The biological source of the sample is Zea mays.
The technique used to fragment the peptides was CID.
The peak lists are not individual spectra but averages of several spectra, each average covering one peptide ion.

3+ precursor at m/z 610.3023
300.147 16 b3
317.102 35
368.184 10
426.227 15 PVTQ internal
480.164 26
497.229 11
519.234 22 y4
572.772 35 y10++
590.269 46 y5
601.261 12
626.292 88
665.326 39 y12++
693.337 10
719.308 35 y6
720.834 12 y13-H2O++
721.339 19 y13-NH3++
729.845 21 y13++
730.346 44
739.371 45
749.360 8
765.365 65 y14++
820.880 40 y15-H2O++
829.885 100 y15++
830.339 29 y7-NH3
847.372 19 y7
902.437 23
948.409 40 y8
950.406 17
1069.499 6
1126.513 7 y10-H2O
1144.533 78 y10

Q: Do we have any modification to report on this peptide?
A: No, none.

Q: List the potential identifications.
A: AVEAEGKPVTQEANEEK
Estimated confidence: confident, 99%

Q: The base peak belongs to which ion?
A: The m/z 829.885 peak is y15++, meaning the last 15 residues (EAEGKPVTQEANEEK), charge 2+.

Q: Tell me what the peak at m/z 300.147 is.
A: m/z 300.147 corresponds to b3, i.e. the first 3 residues (AVE), charge 1+.